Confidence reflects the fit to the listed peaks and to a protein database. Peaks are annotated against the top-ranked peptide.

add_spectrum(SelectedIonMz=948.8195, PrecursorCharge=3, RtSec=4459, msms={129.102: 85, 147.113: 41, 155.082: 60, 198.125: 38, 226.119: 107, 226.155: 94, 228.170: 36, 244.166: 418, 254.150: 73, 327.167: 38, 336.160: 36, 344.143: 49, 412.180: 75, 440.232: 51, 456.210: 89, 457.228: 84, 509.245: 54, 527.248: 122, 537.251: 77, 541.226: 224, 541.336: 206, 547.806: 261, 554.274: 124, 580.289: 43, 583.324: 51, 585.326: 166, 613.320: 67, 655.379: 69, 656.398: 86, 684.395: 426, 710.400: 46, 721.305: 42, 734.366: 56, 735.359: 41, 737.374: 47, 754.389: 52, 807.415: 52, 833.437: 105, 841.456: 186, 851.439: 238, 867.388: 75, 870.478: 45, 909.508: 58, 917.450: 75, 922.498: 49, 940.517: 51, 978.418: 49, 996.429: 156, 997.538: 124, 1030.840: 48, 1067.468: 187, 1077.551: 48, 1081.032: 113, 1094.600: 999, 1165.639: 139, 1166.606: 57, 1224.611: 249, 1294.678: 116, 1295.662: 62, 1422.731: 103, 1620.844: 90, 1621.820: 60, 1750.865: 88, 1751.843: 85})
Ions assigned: y1 = 147.113, y2 = 244.166, y5 = 541.336, y6 = 655.379, y7 = 841.456, y8 = 940.517, y9 = 997.538, y10 = 1094.600, y10^2 = 547.806, y11 = 1165.639, y11^2 = 583.324, y12 = 1294.678, y16 = 1620.844, y21^2 = 1081.032, b2 = 228.170, b6 = 684.395, b8 = 909.508, b11 = 1224.611, b13 = 1422.731, b17 = 1750.865, y1-H2O = 129.102, y2-H2O = 226.155, b5-NH3 = 554.274, b10-H2O = 1077.551, a6 = 656.398, int(PG) = 155.082, int(PQ-CO) = 198.125, int(PQ) = 226.119, int(PGV) = 254.150, int(PTGA) = 327.167, int(VDE) = 344.143, int(PGVW) = 440.232, int(PTGAE) = 456.210, int(VDEI) = 457.228, int(PTGAEA) = 527.248, int(PQGEE) = 541.226
Proposed peptides: {"VKVDEIPQGEEPTGAEAPGVWNPTVPK": "99%"}
Chemical formula: C127H198N32O42
Precursor mass error: +0.9 ppm
Share of listed intensity explained: 71%
Bond coverage: 15 of 26
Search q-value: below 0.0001
Protein match: AT hook motif domain-containing protein (TGME49_278750, S8ESJ7)
Organism: Toxoplasma gondii
Residues whose order the peaks leave open: V1-K2, V3-I6, P7-Q8, G9-E11, P12-T13, G14-A15, P23-V25

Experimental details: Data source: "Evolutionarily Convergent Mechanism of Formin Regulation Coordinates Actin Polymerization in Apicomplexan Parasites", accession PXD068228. Sampled organism(s): Toxoplasma gondii ME49. Proteins were subjected to digestion with trypsin. Data were collected on Orbitrap Eclipse.